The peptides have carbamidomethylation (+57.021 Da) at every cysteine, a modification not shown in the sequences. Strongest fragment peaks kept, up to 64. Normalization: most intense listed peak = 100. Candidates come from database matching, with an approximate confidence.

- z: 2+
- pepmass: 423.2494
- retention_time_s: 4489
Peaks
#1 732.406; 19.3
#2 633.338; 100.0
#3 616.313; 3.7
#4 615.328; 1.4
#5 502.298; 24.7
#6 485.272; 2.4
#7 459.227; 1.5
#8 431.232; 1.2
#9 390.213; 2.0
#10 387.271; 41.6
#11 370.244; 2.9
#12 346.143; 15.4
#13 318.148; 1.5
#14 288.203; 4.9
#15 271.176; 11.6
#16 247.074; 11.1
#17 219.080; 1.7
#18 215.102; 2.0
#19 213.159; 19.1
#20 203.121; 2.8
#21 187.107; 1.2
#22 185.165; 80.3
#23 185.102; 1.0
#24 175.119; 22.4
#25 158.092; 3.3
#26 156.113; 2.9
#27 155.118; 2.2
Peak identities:
ion	m/z
y1 +R	175.119
y2 +I	288.203
y3 +V	387.271
y4 +D	502.298
y5 +M	633.338
y6 +V	732.406
b2 +LV	213.159
b4 +MD	459.227
y1-NH3	158.092
y2-NH3	271.176
y3-NH3	370.244
y4-NH3	485.272
y5-H2O	615.328
y5-NH3	616.313
a2	185.165
a4	431.232
internal DV-CO	187.107
internal DV	215.102
internal MD-CO	219.080
internal MD	247.074
internal VMD	346.143
Proposed sequence: LVMDVIR, firm
Modified residues: none; Elemental formula: C37H68N10O10S; Monoisotopic mass: 844.4841 Da; Error: +0.2 ppm; Share of listed intensity explained: 97%; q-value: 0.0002; Taxon: Ruegeria pomeroyi; Measured neutral mass: 844.484 Da; Order not shown by the fragments: none

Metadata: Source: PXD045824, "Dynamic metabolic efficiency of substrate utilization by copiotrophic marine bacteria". Organisms in this study: Alteromonas macleodii and Ruegeria pomeroyi DSS-3. Conditions of this sample: strain: DSS-3; material: cells; medium: glucose + acetate. Protease used: trypsin. Acquisition was done on Orbitrap Fusion.